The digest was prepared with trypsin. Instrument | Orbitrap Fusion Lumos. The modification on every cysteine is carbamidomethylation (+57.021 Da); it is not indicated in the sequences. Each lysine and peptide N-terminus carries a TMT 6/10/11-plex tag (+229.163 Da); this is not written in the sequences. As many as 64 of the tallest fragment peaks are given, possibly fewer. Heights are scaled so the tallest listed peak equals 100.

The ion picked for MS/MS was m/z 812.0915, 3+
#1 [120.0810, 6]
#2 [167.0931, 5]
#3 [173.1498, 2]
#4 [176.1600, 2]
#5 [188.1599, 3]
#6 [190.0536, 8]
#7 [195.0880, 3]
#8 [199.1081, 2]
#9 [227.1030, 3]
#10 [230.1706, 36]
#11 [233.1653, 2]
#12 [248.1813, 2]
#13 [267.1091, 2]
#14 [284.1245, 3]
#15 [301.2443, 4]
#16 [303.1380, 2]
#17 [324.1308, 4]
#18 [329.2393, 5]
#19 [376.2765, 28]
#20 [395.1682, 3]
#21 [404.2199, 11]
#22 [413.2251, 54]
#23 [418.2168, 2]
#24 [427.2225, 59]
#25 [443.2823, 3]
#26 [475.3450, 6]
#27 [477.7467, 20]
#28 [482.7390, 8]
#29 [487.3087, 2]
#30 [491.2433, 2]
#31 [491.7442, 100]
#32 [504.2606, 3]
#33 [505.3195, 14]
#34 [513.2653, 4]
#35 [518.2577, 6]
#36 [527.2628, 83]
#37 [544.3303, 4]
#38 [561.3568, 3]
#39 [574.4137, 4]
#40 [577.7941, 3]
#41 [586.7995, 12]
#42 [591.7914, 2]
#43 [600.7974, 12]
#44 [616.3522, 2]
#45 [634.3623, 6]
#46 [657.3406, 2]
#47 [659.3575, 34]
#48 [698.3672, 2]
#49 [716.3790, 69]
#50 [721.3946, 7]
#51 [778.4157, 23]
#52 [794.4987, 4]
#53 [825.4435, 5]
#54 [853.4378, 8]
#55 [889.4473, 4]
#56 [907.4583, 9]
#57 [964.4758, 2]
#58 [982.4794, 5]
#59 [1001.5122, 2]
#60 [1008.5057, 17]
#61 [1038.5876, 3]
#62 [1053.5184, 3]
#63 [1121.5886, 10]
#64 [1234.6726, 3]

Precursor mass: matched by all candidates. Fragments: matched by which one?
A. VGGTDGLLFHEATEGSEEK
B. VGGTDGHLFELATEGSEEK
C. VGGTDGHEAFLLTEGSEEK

The answer is C. How many b and y ions match? 13 for A, 15 for B and 22 for C.

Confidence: 0.99
Assigned peaks: 376.2765 -> y1; 505.3195 -> y2; 634.3623 -> y3; 721.3946 -> y4; 778.4157 -> y5; 907.4583 -> y6; 1008.5057 -> y7; 1121.5886 -> y8; 1234.6726 -> y9; 329.2393 -> b1; 443.2823 -> b3; 544.3303 -> b4; 659.3575 -> b5; 716.3790 -> b6; 853.4378 -> b7; 427.2225 -> b7++; 982.4794 -> b8; 491.7442 -> b8++; 1053.5184 -> b9; 527.2628 -> b9++; 600.7974 -> b10++; 657.3406 -> b11++; 487.3087 -> y2-H2O; 616.3522 -> y3-H2O; 889.4473 -> y6-H2O; 698.3672 -> b6-H2O; 418.2168 -> b7-H2O++; 964.4758 -> b8-H2O; 482.7390 -> b8-H2O++; 518.2577 -> b9-H2O++; 591.7914 -> b10-H2O++; 301.2443 -> a1; 825.4435 -> a7; 167.0931 -> int GH-CO; 195.0880 -> int GH; 267.1091 -> int HE; 324.1308 -> int GHE; 395.1682 -> int GHEA; 120.0810 -> immonium F; 230.1706 -> intact tag